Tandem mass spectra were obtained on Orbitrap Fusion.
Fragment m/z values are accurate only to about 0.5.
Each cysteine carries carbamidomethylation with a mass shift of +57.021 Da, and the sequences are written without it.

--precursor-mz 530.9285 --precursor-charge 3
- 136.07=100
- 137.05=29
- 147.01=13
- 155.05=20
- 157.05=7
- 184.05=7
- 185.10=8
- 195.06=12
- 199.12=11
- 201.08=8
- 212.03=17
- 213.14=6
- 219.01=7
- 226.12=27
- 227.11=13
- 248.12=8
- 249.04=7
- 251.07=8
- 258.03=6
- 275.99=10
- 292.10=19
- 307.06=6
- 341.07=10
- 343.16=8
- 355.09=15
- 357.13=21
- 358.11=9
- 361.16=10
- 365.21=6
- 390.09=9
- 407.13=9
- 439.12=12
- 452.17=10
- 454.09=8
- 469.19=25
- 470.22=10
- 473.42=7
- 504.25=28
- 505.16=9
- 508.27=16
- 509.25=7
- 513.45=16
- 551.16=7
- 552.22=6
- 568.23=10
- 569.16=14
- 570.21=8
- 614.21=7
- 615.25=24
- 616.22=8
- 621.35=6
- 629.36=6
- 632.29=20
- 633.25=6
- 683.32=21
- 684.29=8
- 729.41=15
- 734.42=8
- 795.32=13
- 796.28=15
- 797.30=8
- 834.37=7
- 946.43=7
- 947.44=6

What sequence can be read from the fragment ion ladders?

Given a precursor m/z of 530.9285 and a charge of 3+, the neutral mass equals 1589.764 Da.

y series from the C-terminal end, starting value H2O + H+ (19.018):
y? 155.05: +136.03 = a gap of unknown composition
y? 226.12: +71.07 = A
y? 357.13: +131.01 = M
y? 504.25: +147.12 = F
y? 632.29: +128.04 = K/Q
y? 795.32: +163.03 = Y
Final y -> MH+: 795.45 = a gap of unknown composition

b fragments, read from the N-terminus, starting with one proton (1.007):
b2 212.03: +211.02 = a gap that may be N + P (this step gives no order)
b3 341.07: +129.04 = E
b4 469.19: +128.12 = K/Q
b5 568.23: +99.04 = V
b7 796.28: +228.05 = a gap that may be D + L/I, or E + V, or M + P, or N + N (this step gives no order)

Partial sequence: <gap 211.02>E(K/Q)V<gap 228.05>Y(K/Q)FMA<gap 136.03>.

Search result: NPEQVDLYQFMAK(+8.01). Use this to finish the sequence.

211.02 = NP (calculated 211.096)
228.05 = DL (calculated 228.111)
136.03 = K(+8.01) (calculated 136.109)
The peptide's calculated mass is 1589.764 Da.

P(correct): 0.99
Peak identities:
- immonium Y, 136.07
- y(1), 155.05
- a(2), 184.05
- b(2)-NH3, 195.06
- b(2), 212.03
- y(2), 226.12
- b(3), 341.07
- y(3), 357.13
- b(4)-NH3, 452.17
- b(4), 469.19
- b(4) iso1, 470.22
- y(4), 504.25
- y(4) iso1, 505.16
- b(5)-NH3, 551.16
- b(5), 568.23
- y(5)-H2O, 614.21
- y(5)-NH3, 615.25
- y(5)-NH3 iso1, 616.22
- y(5), 632.29
- y(5) iso1, 633.25
- b(6) or b(11)²⁺, 683.32
- y(6), 795.32
- b(7), 796.28
- b(7) iso1, 797.30